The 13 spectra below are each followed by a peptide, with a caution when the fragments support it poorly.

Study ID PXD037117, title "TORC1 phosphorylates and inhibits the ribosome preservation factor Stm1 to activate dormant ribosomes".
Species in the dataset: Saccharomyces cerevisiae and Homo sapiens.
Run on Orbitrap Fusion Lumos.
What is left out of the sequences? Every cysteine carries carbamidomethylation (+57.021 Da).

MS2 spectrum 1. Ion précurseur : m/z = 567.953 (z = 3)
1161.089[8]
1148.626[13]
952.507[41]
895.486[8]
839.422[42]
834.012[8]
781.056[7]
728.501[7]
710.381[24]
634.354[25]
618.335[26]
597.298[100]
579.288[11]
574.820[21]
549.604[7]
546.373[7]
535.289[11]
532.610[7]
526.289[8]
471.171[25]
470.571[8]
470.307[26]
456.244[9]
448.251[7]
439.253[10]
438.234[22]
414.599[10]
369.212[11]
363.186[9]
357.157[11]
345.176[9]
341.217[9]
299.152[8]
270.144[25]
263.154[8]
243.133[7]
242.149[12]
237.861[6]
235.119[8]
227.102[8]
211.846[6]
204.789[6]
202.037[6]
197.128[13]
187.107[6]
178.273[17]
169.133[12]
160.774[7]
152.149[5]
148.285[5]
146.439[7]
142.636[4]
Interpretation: S[Phospho]SLVSPVLEIPHESK
Est. probability: 0.55
Alternative assignments: SS[Phospho]LVSPVLEIPHESK (confidence 0.40)
Too few site-determining ions to place the modification firmly.
Fragment ions (first sequence):
m/z 169.133: internal PV-CO
m/z 187.107: internal VS
m/z 197.128: internal PV
m/z 235.119: internal PH
m/z 243.133: internal LE
m/z 270.144: b(3)-H3PO4+
m/z 299.152: y(5)++
m/z 345.176: y(3)-H2O+
m/z 363.186: y(3)+
m/z 369.212: b(4)-H3PO4+
m/z 439.253: internal PVLE
m/z 456.244: b(5)-H3PO4+
m/z 526.289: y(9)++
m/z 535.289: p-H3PO4+++
m/z 574.820: y(10)++
m/z 579.288: y(5)-H2O+
m/z 597.298: y(5)+
m/z 618.335: y(11)++
m/z 710.381: y(6)+
m/z 839.422: y(7)+
m/z 952.507: y(8)+
m/z 1148.626: y(10)+

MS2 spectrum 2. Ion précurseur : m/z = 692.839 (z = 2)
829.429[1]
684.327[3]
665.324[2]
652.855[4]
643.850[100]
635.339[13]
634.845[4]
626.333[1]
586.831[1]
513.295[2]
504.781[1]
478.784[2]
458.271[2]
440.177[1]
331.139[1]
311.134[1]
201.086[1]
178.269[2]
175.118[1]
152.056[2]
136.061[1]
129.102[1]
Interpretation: NFS[Phospho]LQTRPVSR
Est. probability: 0.95
Alternative assignments: NFSLQT[Phospho]RPVSR (confidence 0.05)
Too few site-determining ions to place the modification firmly.
Calculated mass: 1383.6660 Da; Bonds covered: 3 of 10; Stretches of unproven order: N1-S3, L4-R7, P8-S10
Fragment ions (first sequence):
m/z 175.118: y(1)+
m/z 331.139: b(3)-H3PO4+
m/z 458.271: y(4)+
m/z 478.784: y(8)++
m/z 513.295: b(9)-H3PO4++
m/z 586.831: y(10)-H3PO4++
m/z 643.850: p-H3PO4++
m/z 684.327: p-NH3++
m/z 829.429: b(7)-H3PO4+

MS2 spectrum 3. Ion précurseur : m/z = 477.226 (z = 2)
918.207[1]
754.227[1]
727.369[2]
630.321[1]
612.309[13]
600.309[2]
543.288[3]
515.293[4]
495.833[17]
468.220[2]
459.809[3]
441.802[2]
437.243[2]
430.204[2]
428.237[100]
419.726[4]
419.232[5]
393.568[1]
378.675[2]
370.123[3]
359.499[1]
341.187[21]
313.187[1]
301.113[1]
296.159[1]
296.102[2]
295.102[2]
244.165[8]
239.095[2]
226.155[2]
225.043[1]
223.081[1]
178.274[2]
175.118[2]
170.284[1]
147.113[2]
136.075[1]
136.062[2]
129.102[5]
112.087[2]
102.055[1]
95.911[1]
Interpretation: unidentified

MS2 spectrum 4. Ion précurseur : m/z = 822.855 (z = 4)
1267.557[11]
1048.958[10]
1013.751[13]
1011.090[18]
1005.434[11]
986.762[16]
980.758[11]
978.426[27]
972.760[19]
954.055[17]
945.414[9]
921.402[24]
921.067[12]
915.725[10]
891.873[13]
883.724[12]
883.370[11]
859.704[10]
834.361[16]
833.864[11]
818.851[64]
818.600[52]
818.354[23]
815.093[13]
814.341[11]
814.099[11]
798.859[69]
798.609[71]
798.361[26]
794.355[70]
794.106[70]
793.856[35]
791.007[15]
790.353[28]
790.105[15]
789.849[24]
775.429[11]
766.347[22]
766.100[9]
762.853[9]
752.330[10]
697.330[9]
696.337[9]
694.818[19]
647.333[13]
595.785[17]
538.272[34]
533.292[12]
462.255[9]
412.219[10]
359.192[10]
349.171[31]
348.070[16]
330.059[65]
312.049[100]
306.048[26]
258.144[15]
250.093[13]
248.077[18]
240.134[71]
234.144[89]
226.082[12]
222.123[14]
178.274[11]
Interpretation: EKTANANQTHSNIDYDT[Phospho]DDGNEKNAIDSK
Est. probability: 0.95
Alternative assignments: none
Calculated mass: 3287.3852 Da; Bonds covered: 11 of 28; Stretches of unproven order: E1-K2, A4-D14, Y15-D18, G20-E22, S28-K29
Fragment ions:
m/z 234.144: y(2)+
m/z 240.134: b(2)-H2O+
m/z 258.144: b(2)+
m/z 349.171: y(3)+
m/z 359.192: b(3)+
m/z 412.219: b(4)-H2O+
m/z 462.255: y(4)+
m/z 533.292: y(5)+
m/z 538.272: y(10)++
m/z 595.785: y(11)++
m/z 647.333: y(6)+
m/z 694.818: y(13)-H3PO4++
m/z 696.337: b(13)-H2O++
m/z 752.330: y(14)-H3PO4++
m/z 762.853: b(14)++
m/z 775.429: y(7)+
m/z 798.361: p-H3PO4++++
m/z 798.609: p-H3PO4++++ M+1
m/z 798.859: p-H3PO4++++ M+2
m/z 818.354: p-H2O++++
m/z 818.600: p-NH3++++
m/z 818.851: p-NH3++++ M+1
m/z 833.864: y(15)-H3PO4++
m/z 834.361: y(15)-H3PO4++ M+1
m/z 1011.090: y(27)+++

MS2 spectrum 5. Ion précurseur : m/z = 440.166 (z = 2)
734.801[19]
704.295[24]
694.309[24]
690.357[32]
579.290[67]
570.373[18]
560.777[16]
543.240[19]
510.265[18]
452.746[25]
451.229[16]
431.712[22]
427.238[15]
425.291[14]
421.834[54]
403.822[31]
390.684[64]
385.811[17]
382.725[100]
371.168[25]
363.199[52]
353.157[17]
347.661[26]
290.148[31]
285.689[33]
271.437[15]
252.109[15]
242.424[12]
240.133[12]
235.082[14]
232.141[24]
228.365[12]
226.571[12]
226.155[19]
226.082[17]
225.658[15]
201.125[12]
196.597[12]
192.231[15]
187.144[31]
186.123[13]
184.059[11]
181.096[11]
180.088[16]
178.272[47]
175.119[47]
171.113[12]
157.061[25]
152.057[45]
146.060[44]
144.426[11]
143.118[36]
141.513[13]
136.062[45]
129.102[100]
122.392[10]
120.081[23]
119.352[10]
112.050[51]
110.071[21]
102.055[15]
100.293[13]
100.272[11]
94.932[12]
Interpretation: SDS[Phospho]FSTR
Est. probability: 0.98
Alternative assignments: none
Calculated mass: 878.3171 Da; Bonds covered: 3 of 6; Stretches of unproven order: S1-S3, S5-T6
Fragment ions:
m/z 120.081: imm F
m/z 175.119: y(1)+
m/z 290.148: y(5)-H3PO4++
m/z 347.661: y(6)-H3PO4++
m/z 363.199: y(3)+
m/z 510.265: y(4)+
m/z 579.290: y(5)-H3PO4+
m/z 694.309: y(6)-H3PO4+

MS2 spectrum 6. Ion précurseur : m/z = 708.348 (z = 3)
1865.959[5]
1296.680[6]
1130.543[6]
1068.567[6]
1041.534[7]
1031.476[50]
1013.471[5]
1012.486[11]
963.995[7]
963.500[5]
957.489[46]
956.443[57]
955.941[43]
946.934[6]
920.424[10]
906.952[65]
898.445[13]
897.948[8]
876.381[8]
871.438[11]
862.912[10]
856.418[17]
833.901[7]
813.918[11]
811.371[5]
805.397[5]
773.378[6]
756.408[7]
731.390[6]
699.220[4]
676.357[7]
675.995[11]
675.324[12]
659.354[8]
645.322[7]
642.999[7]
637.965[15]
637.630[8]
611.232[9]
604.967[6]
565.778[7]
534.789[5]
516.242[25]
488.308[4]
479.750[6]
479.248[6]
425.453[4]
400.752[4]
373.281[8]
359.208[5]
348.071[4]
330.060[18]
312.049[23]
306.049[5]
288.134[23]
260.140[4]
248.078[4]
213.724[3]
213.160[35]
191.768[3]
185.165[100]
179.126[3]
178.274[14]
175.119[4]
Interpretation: VIADDSKKQT[Phospho]PENEDLLK
Est. probability: 0.95
Alternative assignments: none
Calculated mass: 2122.0195 Da; Bonds covered: 9 of 17; Stretches of unproven order: S6-T10, P11-E12, N13-E14, L16-K18
Fragment ions:
m/z 185.165: a(2)+
m/z 213.160: b(2)+
m/z 373.281: y(3)+
m/z 479.248: y(8)++
m/z 479.750: y(8)++ M+1
m/z 488.308: y(4)+
m/z 534.789: b(10)-H3PO4++
m/z 637.630: y(16)+++
m/z 637.965: y(16)+++ M+1
m/z 675.324: y(17)+++
m/z 731.390: y(6)+
m/z 756.408: y(13)-H3PO4++
m/z 805.397: y(13)++
m/z 813.918: y(14)-H3PO4++
m/z 862.912: y(14)++
m/z 871.438: y(15)-H3PO4++
m/z 906.952: y(16)-H3PO4++
m/z 920.424: y(15)++
m/z 946.934: y(16)-H2O++
m/z 955.941: y(16)++
m/z 956.443: y(16)++ M+1
m/z 957.489: y(8)+
m/z 963.500: y(17)-H3PO4++
m/z 963.995: y(17)-H3PO4++ M+1
m/z 1012.486: y(17)++
m/z 1068.567: b(10)-H3PO4+
m/z 1296.680: y(11)-H3PO4+

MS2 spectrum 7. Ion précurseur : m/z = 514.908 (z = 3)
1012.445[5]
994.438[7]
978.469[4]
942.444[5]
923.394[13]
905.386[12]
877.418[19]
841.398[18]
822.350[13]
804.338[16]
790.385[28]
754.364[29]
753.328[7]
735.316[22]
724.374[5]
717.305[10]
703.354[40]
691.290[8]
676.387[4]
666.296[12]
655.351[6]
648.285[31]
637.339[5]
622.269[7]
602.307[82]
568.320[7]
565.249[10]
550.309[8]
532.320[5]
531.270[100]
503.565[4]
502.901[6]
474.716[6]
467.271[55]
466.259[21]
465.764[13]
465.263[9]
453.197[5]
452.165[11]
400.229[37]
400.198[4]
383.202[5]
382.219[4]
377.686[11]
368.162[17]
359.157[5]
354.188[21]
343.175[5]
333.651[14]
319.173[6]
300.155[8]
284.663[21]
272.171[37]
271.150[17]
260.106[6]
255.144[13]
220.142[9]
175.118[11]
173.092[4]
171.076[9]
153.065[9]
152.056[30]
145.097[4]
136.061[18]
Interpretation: RNT[Phospho]ITSSTAMQPR
Est. probability: 0.99
Alternative assignments: none
Calculated mass: 1541.7021 Da; Bonds covered: 11 of 12; Stretches of unproven order: R1-N2
Fragment ions:
m/z 145.097: internal TA-CO
m/z 173.092: internal TA
m/z 175.118: y(1)+
m/z 255.144: y(2)-NH3+
m/z 260.106: internal MQ
m/z 271.150: b(2)+
m/z 272.171: y(2)+
m/z 284.663: b(5)-H3PO4++
m/z 333.651: b(5)++
m/z 343.175: y(6)-H2O++
m/z 354.188: b(3)-H3PO4+
m/z 368.162: b(6)-H2O++
m/z 382.219: y(3)-H2O+
m/z 383.202: y(3)-NH3+
m/z 400.229: y(3)+
m/z 452.165: b(3)+
m/z 467.271: b(4)-H3PO4+
m/z 531.270: y(4)+
m/z 565.249: b(4)+
m/z 568.320: b(5)-H3PO4+
m/z 602.307: y(5)+
m/z 648.285: b(5)-H2O+
m/z 655.351: b(6)-H3PO4+
m/z 666.296: b(5)+
m/z 703.354: y(6)+
m/z 735.316: b(6)-H2O+
m/z 753.328: b(6)+
m/z 790.385: y(7)+
m/z 822.350: b(7)-H2O+
m/z 877.418: y(8)+
m/z 923.394: b(8)-H2O+
m/z 978.469: y(9)+
m/z 994.438: b(9)-H2O+
m/z 1012.445: b(9)+

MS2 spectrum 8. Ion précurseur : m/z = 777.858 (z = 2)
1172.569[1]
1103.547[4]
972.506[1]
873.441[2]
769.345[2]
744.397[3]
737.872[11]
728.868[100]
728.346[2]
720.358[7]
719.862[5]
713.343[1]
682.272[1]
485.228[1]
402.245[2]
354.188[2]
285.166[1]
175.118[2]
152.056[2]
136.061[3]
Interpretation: RQS[Phospho]MVEAAAENLR
Est. probability: 0.99
Alternative assignments: none
Calculated mass: 1553.7021 Da; Bonds covered: 7 of 12; Stretches of unproven order: R1-Q2, A7-E10, N11-L12
Fragment ions:
m/z 175.118: y(1)+
m/z 285.166: b(2)+
m/z 354.188: b(3)-H3PO4+
m/z 402.245: y(3)+
m/z 485.228: b(4)-H3PO4+
m/z 682.272: b(5)+
m/z 713.343: b(6)-H3PO4+
m/z 728.868: p-H3PO4++
m/z 744.397: y(7)+
m/z 769.345: p-NH3++
m/z 873.441: y(8)+
m/z 972.506: y(9)+
m/z 1103.547: y(10)+
m/z 1172.569: y(11)-H3PO4+

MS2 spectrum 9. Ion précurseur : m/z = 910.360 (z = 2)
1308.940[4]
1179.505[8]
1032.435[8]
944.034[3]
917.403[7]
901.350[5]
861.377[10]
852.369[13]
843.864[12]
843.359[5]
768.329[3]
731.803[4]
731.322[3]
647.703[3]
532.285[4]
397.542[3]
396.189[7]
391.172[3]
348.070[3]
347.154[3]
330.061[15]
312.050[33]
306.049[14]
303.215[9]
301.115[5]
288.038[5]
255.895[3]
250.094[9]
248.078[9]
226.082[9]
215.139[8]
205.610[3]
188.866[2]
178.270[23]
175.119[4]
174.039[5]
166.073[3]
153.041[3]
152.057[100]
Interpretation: EINGEFDNSS[Phospho]DNDKR
Est. probability: 0.60
Alternative assignments: EINGEFDNS[Phospho]SDNDKR (confidence 0.35)
Too few site-determining ions to place the modification firmly.
Fragment ions (first sequence):
m/z 175.119: y(1)+
m/z 215.139: a(2)+
m/z 303.215: y(2)+
m/z 396.189: b(4)-H2O+
m/z 532.285: y(4)+
m/z 861.377: p-H3PO4++
m/z 901.350: y(7)+
m/z 917.403: y(8)-H3PO4+
m/z 1032.435: y(9)-H3PO4+
m/z 1179.505: y(10)-H3PO4+

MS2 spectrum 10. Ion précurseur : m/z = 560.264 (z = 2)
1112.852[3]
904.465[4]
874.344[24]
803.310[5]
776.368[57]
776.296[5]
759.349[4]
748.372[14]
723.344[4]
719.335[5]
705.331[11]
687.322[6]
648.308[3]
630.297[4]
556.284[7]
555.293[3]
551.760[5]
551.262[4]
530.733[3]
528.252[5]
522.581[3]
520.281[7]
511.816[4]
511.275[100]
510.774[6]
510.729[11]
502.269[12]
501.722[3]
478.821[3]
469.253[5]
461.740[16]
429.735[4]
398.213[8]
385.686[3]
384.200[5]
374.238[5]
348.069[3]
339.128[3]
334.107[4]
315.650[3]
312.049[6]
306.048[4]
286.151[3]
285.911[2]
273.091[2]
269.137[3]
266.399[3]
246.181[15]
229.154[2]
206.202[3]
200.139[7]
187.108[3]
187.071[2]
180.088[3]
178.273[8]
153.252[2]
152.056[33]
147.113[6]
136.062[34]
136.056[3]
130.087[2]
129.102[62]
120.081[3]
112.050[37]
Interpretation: RSAS[Phospho]YTGAKV
Est. probability: 0.65
Alternative assignments: RS[Phospho]ASYTGAKV (confidence 0.25); RSASYT[Phospho]GAKV (confidence 0.10)
Too few site-determining ions to place the modification firmly.
Fragment ions (first sequence):
m/z 229.154: y(2)-NH3+
m/z 246.181: y(2)+
m/z 374.238: y(4)+
m/z 384.200: b(4)-H3PO4+
m/z 501.722: b(9)++
m/z 511.275: p-H3PO4++
m/z 551.262: p-H2O++
m/z 648.308: b(6)-H3PO4+
m/z 705.331: b(7)-H3PO4+
m/z 776.368: b(8)-H3PO4+
m/z 803.310: b(7)+
m/z 874.344: b(8)+
m/z 904.465: b(9)-H3PO4+

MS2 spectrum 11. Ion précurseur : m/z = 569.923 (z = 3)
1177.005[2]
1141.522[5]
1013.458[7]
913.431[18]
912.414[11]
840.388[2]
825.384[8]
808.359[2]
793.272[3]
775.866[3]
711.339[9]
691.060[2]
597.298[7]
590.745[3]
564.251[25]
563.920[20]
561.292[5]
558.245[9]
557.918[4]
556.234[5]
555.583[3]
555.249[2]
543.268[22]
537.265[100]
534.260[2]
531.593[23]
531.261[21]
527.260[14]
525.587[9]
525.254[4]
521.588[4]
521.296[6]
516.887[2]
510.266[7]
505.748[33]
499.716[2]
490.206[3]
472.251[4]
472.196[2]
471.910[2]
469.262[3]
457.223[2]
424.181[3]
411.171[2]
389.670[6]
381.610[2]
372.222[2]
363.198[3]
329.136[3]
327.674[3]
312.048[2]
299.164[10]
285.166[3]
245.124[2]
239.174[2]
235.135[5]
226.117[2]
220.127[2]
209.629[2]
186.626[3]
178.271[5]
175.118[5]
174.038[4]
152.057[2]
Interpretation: RRSS[Phospho]QTSNNSFTSR
Est. probability: 0.65
Alternative assignments: RRS[Phospho]SQTSNNSFTSR (confidence 0.35)
Too few site-determining ions to place the modification firmly.
Fragment ions (first sequence):
m/z 175.118: y(1)+
m/z 235.135: b(4)-H3PO4++
m/z 245.124: y(2)-NH3+
m/z 363.198: y(3)+
m/z 389.670: b(6)-H2O++
m/z 469.262: b(4)-H3PO4+
m/z 490.206: b(8)-H2O++
m/z 510.266: y(4)+
m/z 537.265: p-H3PO4+++
m/z 556.234: b(9)++
m/z 563.920: p-H2O+++
m/z 564.251: p-NH3+++
m/z 590.745: b(10)-H2O++
m/z 597.298: y(5)+
m/z 711.339: y(6)+
m/z 808.359: y(7)-NH3+
m/z 825.384: y(7)+
m/z 912.414: y(8)+
m/z 1013.458: y(9)+
m/z 1141.522: y(10)+

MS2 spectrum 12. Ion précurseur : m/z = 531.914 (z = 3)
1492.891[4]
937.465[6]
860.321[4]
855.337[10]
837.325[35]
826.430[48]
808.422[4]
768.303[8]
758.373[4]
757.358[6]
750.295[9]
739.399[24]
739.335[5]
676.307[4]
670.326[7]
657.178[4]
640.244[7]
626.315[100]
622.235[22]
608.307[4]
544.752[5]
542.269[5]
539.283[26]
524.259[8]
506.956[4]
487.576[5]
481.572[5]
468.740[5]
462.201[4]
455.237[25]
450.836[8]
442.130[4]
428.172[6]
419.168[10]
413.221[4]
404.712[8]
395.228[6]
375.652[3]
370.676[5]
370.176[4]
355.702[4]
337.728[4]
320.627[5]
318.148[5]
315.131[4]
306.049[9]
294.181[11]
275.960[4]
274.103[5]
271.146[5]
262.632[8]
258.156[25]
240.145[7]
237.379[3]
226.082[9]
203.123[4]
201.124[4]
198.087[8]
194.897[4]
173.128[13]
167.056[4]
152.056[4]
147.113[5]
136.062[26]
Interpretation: RTS[Phospho]QSQSLSGSTFK
Est. probability: 0.90
Alternative assignments: RT[Phospho]SQSQSLSGSTFK (confidence 0.05)
Too few site-determining ions to place the modification firmly.
Calculated mass: 1592.7196 Da; Bonds covered: 9 of 13; Stretches of unproven order: R1-T2, S3-S5, G10-S11
Fragment ions (first sequence):
m/z 147.113: y(1)+
m/z 173.128: internal SL-CO
m/z 201.124: internal SL
m/z 240.145: b(2)-H2O+
m/z 258.156: b(2)+
m/z 294.181: y(2)+
m/z 320.627: b(5)++
m/z 375.652: b(6)-H2O++
m/z 395.228: y(3)+
m/z 404.712: y(8)-H2O++
m/z 419.168: b(7)-H2O++
m/z 428.172: b(7)++
m/z 455.237: b(4)-H3PO4+
m/z 468.740: y(9)-H2O++
m/z 539.283: y(5)+
m/z 542.269: b(5)-H3PO4+
m/z 608.307: y(6)-H2O+
m/z 622.235: b(5)-H2O+
m/z 626.315: y(6)+
m/z 640.244: b(5)+
m/z 670.326: b(6)-H3PO4+
m/z 739.399: y(7)+
m/z 750.295: b(6)-H2O+
m/z 757.358: b(7)-H3PO4+
m/z 758.373: b(7)-H3PO4+ M+1
m/z 768.303: b(6)+
m/z 808.422: y(8)-H2O+
m/z 826.430: y(8)+
m/z 837.325: b(7)-H2O+
m/z 855.337: b(7)+
m/z 937.465: y(9)-NH3+

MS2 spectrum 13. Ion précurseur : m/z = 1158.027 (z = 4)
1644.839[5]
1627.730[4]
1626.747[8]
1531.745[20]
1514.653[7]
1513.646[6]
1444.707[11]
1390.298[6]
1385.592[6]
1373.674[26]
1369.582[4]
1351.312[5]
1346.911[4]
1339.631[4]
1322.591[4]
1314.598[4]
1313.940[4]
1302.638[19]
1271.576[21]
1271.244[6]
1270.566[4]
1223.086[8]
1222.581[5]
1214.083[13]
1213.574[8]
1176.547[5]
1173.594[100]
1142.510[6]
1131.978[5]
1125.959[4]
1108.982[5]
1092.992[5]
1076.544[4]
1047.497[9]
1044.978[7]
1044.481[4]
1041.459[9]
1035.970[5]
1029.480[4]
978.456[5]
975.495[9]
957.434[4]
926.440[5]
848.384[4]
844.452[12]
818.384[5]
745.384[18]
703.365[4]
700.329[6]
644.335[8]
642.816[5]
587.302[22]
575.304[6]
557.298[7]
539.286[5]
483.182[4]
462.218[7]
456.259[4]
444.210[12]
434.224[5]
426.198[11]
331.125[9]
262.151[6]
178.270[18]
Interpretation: SSSSLLQDQTPQRQEDATDPTTS[Phospho]STNELSAAEPTMVTSTHATK
Est. probability: 0.40
Alternative assignments: SSSSLLQDQTPQRQEDATDPTT[Phospho]SSTNELSAAEPTMVTSTHATK (confidence 0.20); SSSSLLQDQTPQRQEDATDPT[Phospho]TSSTNELSAAEPTMVTSTHATK (confidence 0.15); SSSSLLQDQTPQRQEDATDPTTSS[Phospho]TNELSAAEPTMVTSTHATK (confidence 0.15)
Too few site-determining ions to place the modification firmly.
Fragment ions (first sequence):
m/z 331.125: b(4)-H2O+
m/z 434.224: a(5)+
m/z 444.210: b(5)-H2O+
m/z 456.259: y(4)+
m/z 462.218: b(5)+
m/z 557.298: y(5)+
m/z 575.304: b(6)+
m/z 587.302: y(11)++
m/z 642.816: y(12)-H2O++
m/z 644.335: y(6)+
m/z 703.365: b(7)+
m/z 745.384: y(7)+
m/z 818.384: b(8)+
m/z 844.452: y(8)+
m/z 975.495: y(9)+
m/z 978.456: b(18)-NH3++
m/z 1029.480: b(10)-H2O+
m/z 1035.970: b(19)-NH3++
m/z 1044.481: b(19)++
m/z 1044.978: b(19)++ M+1
m/z 1047.497: b(10)+
m/z 1076.544: y(10)+
m/z 1092.992: b(20)++
m/z 1173.594: y(11)+
m/z 1222.581: y(24)-H3PO4++
m/z 1223.086: y(24)-H3PO4++ M+1
m/z 1271.244: y(35)+++
m/z 1271.576: y(24)++
m/z 1302.638: y(12)+
m/z 1322.591: b(25)-H3PO4++
m/z 1373.674: y(13)+
m/z 1444.707: y(14)+
m/z 1531.745: y(15)+
m/z 1644.839: y(16)+